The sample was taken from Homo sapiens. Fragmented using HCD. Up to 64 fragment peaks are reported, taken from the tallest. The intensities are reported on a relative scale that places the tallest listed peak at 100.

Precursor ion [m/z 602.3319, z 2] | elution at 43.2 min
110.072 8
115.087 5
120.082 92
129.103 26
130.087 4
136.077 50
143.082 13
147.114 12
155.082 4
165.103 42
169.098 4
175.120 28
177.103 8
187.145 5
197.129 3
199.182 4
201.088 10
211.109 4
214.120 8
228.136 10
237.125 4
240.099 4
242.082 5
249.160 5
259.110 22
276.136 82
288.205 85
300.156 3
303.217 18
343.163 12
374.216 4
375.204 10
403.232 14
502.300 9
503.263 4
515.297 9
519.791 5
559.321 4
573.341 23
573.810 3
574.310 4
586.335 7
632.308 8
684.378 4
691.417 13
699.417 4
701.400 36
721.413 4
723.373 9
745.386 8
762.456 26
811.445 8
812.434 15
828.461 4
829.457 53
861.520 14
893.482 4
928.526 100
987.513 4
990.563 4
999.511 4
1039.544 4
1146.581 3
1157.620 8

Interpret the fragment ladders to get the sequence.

From precursor m/z 602.3319 and charge 2+, the neutral mass comes to 1202.649 Da.

y fragments, read from the C-terminus, starting with one water and one proton (19.018):
y1 175.120: +156.102 = R
y2 288.205: +113.085 = L/I
y3 403.232: +115.027 = D
y4 502.300: +99.068 = V
y5 573.341: +71.041 = A
y6 701.400: +128.059 = Q
y7 829.457: +128.057 = Q
y8 928.526: +99.069 = V
From the final y ion to the full peptide (MH+): 275.13 = a gap, perhaps F + Q, or K + M(+15.99)

b fragments, read from the N-terminus, starting with one proton (1.007):
b2 276.136: +275.129 = a gap, perhaps F + Q, or K + M(+15.99)
b3 375.204: +99.068 = V
b4 503.263: +128.059 = Q

Together the steps give [275.129 Da]VQQAVDLR, with each open stretch written as its mass. Leu and Ile weigh the same, so both are written L.

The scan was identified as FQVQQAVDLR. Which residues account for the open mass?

275.129 = FQ (calculated 275.127)
Peptide mass: 1202.641 Da (calculated).

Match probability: 99%
Ions assigned:
* 120.082 = imm(F)
* 175.120 = y1
* 228.136 = internal-QV
* 259.110 = b2-17
* 276.136 = b2
* 288.205 = y2
* 375.204 = b3
* 403.232 = y3
* 502.300 = y4
* 503.263 = b4
* 519.791 = y9-18(2+)
* 573.341 = y5
* 701.400 = y6
* 811.445 = y7-18
* 812.434 = y7-17
* 829.457 = y7
* 928.526 = y8